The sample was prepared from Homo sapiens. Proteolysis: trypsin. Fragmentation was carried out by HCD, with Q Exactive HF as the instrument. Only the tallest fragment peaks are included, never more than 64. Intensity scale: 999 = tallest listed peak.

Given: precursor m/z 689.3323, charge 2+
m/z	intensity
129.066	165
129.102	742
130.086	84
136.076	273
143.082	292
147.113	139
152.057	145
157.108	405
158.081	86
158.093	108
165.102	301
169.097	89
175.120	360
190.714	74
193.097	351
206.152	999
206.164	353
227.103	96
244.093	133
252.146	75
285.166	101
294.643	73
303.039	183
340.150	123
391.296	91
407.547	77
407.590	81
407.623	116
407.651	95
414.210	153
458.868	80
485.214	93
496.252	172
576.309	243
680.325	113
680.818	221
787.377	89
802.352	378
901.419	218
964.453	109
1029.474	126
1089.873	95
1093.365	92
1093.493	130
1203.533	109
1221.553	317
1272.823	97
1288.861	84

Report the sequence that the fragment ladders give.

Taking the precursor at m/z 689.3323 with its charge of 2+, we get a neutral mass of 1376.650 Da.

Stepping through the y ions from the C-terminus, beginning from water plus a proton (19.018):
y1 175.120: +156.102 = R
y? 576.309: +401.189 = a stretch of undetermined residues
y? 964.453: +388.144 = a stretch of undetermined residues
y? 1093.493: +129.040 = E
y? 1221.553: +128.060 = Q
MH+ - last y ion: 156.10 = R

b series, reading in from the N-terminus, initial value a proton (1.007):
b2 285.166: +284.159 = tentatively Q + R, order unknown
b3 414.210: +129.044 = E
b? 802.352: +388.142 = a stretch of undetermined residues
b? 901.419: +99.067 = V
b? 1029.474: +128.055 = Q
b? 1203.533: +174.059 = tentatively A + C, or S + S, order unknown
Remaining mass between the last b ion and MH+ - H2O: 156.11 = R

What the steps support is RQE<gap 388.142>VQ<gap 174.059>R; they leave the rest open.

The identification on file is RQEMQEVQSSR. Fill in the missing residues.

MQE accounts for the 388.142 gap (calc. 388.142).
SS accounts for the 174.059 gap (calc. 174.064).
Whole peptide: calculated 1376.647 Da, measured 1376.650.

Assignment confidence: near certain, 99%
Peak labels: y1-H2O at 157.108; y1-NH3 at 158.093; y1 at 175.120; b2 at 285.166; b3 at 414.210; y5 at 576.309; precursor-H2O++ at 680.325; precursor-NH3++ at 680.818; b6 at 802.352; b7 at 901.419; y8 at 964.453; b8 at 1029.474; y9 at 1093.493; b10 at 1203.533; y10 at 1221.553